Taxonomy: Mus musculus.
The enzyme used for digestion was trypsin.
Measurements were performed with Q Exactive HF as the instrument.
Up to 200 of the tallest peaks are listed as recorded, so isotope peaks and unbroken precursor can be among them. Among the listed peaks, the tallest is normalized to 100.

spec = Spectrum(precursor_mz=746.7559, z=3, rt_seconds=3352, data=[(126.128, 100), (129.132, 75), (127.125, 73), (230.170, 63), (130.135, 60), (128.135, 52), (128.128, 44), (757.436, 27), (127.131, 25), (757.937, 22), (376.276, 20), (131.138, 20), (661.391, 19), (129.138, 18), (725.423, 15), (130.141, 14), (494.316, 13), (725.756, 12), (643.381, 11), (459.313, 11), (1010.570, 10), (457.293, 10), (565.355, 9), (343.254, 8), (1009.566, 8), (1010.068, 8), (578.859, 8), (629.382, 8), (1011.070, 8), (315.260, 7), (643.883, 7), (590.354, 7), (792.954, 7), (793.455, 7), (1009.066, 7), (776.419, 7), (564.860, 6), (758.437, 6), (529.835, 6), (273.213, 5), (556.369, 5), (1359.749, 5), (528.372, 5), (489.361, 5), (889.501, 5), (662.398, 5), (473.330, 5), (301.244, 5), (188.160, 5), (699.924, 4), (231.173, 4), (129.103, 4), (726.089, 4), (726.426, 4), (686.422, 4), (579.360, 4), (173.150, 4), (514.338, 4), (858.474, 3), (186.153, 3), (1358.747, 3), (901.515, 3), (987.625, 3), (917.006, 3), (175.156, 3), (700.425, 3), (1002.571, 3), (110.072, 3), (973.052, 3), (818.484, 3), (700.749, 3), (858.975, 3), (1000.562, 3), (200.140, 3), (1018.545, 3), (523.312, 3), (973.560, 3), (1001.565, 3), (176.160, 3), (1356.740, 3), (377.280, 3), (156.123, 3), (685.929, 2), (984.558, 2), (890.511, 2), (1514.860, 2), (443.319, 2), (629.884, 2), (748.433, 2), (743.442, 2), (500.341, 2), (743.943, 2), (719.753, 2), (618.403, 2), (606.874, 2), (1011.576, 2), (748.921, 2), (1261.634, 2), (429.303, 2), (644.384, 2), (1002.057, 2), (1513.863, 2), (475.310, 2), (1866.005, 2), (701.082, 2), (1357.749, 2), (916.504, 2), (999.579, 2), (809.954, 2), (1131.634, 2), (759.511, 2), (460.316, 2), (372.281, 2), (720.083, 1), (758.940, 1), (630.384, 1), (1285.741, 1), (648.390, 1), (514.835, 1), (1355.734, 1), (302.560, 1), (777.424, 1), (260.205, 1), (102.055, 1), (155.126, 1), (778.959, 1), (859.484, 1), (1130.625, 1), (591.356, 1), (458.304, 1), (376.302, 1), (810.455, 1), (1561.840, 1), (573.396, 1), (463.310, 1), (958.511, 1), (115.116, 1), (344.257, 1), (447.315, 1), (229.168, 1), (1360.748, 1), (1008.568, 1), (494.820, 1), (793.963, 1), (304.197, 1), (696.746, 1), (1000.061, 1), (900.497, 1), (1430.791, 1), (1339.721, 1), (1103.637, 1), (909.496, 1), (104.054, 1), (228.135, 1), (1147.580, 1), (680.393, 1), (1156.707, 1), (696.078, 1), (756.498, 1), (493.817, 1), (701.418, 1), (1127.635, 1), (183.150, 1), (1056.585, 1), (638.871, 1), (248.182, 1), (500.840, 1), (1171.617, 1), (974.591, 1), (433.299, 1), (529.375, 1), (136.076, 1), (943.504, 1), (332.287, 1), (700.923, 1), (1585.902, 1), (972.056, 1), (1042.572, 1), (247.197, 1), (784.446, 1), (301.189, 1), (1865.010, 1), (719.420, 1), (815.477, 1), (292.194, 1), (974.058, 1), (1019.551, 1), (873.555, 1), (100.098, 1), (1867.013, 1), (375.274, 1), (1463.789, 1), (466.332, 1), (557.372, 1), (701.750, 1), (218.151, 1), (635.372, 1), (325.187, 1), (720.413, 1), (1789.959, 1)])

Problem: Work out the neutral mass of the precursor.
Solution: From (m/z − 1.00728) × 3 we get 2237.246 Da.

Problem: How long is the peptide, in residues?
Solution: 13 residues long.

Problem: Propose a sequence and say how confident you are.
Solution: [TMT6plex]-LNVK[TMT6plex]NEELDAMM[Oxidation]K[TMT6plex]
How sure: high

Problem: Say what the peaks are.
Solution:
- 126.128: tag reporter
- 129.132: tag reporter
- 127.125: tag reporter
- 230.170: cleaved tag
- 130.135: tag reporter
- 128.135: tag reporter
- 128.128: tag reporter
- 757.436: b9^2+
- 127.131: tag reporter
- 757.937: b9^2+ M+1
- 376.276: y1
- 131.138: tag reporter
- 661.391: y4-CH4SO
- 129.138: tag reporter
- 725.423: p-CH4SO^3+
- 130.141: tag reporter
- 725.756: p-CH4SO^3+ M+1
- 643.381: b7^2+
- 459.313: y2-CH4SO
- 457.293: b2
- 343.254: b1
- 578.859: b6^2+
- 315.260: a1
- 643.883: b7^2+ M+1
- 590.354: y3-CH4SO
- 792.954: b10^2+
- 793.455: b10^2+ M+1
- 776.419: y5-CH4SO
- 758.437: b9^2+ M+2
- 556.369: b3
- 528.372: a3
- 889.501: y6-CH4SO
- 662.398: y4-CH4SO M+1
- 699.924: b8^2+
- 231.173: cleaved tag M+1
- 726.089: p-CH4SO^3+ M+2
- 726.426: p-CH4SO^3+ M+3
- 579.360: b6^2+ M+1
- 514.338: b5^2+
- 858.474: b11^2+
- 700.425: int. VK[TMT6plex]NE
- 858.975: b11^2+ M+1
- 1018.545: y7-CH4SO
- 523.312: y2
- 377.280: y1 M+1
- 890.511: y6-CH4SO M+1
- 1514.860: b9 M+1
- 748.433: b9-H2O^2+
- 748.921: b9-NH3^2+
- 1261.634: y9-CH4SO
- 429.303: a2
- 644.384: b7^2+ M+2
- 1513.863: b9
- 460.316: y2-CH4SO M+1
- 758.940: b9^2+ M+3
- 1285.741: b7
- 514.835: b5^2+ M+1
- 777.424: y5-CH4SO M+1
- 102.055: immonium E
- 859.484: b11^2+ M+2
- 591.356: y3-CH4SO M+1
- 344.257: b1 M+1
- 793.963: b10^2+ M+2
- 104.054: immonium M
- 1147.580: y8-CH4SO
- 1156.707: b6
- 529.375: a3 M+1
- 784.446: b10-NH3^2+
- 1019.551: y7-CH4SO M+1
- 557.372: b3 M+1

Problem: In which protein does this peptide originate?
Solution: Myosin regulatory light chain 11 (Myl11, P97457), residues 60 to 72; the same sequence is also encoded elsewhere (other genes: 1).

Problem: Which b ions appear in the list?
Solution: b1, b2, b3, b5, b6, b7, b8, b9, b10 and b11.

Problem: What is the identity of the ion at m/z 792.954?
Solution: mz=792.954; ion=b10^2+; description=the first 10 residues (LNVKNEELDA), charge 2+

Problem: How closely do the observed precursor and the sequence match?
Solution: The m/z calculates to 746.7529, so the error is +4.0 ppm.